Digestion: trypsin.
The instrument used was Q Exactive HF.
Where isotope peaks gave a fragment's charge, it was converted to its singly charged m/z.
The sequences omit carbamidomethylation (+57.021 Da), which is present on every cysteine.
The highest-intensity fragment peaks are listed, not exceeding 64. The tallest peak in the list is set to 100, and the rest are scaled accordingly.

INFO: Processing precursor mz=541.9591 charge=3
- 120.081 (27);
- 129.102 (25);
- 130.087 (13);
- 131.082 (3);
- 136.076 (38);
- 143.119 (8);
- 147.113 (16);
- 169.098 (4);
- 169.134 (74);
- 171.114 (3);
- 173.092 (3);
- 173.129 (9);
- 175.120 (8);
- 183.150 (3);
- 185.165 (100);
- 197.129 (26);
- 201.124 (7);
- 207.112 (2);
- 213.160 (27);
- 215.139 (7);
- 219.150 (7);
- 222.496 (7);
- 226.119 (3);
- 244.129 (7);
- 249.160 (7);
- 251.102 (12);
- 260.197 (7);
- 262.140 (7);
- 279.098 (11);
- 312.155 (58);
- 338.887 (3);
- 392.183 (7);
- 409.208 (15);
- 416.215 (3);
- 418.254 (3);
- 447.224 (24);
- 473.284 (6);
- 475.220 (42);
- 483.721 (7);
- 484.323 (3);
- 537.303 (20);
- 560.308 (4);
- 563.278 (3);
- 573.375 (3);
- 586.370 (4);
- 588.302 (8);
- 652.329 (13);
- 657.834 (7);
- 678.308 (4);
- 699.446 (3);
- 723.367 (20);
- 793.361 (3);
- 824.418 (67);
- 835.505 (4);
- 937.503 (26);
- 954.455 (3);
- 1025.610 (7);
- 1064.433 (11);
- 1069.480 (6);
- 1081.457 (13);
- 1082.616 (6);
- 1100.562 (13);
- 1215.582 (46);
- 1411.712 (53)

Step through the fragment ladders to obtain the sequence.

The precursor at m/z 541.9591, charge 3+, has a neutral mass of 1622.855 Da.

y series, read from the C-terminus, beginning at water plus a proton (19.018):
y1 147.113: +128.095 = K
y2 262.140: +115.027 = D
y3 409.208: +147.068 = F
y4 537.303: +128.095 = K
y5 652.329: +115.026 = D
y6 723.367: +71.038 = A
y7 824.418: +101.051 = T
y8 937.503: +113.085 = L/I
y9 1100.562: +163.059 = Y
y10 1215.582: +115.020 = D
y12 1411.712: +196.130 = a gap that fits P + V (order open)
Between the last y ion and the whole peptide (MH+): 212.15 = a gap that fits L/I + V (order open)

Sequence with mass gaps: <212.15><196.130>DYLTADKFDK. Each L may be isoleucine.

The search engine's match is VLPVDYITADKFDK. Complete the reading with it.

VL accounts for the 212.15 gap (calc. 212.152).
PV accounts for the 196.130 gap (calc. 196.121).
Total: 1622.856 Da calculated, 1622.855 Da from the precursor.

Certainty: confident, 99%
Peak identities: 120.081: Imm-F, 129.102: y1-H2O, 130.087: y1-NH3, 136.076: Imm-Y, 147.113: y1, 169.134: int PV-CO, 173.092: int TA, 185.165: a2, 197.129: int PV, 213.160: b2, 215.139: int IT, 244.129: y2-H2O, 251.102: int DY-CO, 262.140: y2, 279.098: int DY, 312.155: int PVD, 392.183: y3-NH3, 409.208: y3, 416.215: int TADK, 475.220: int PVDY, 537.303: y4, 588.302: int PVDYI, 652.329: y5, 657.834: y11++, 723.367: y6, 824.418: y7, 937.503: y8, 1100.562: y9, 1215.582: y10, 1411.712: y12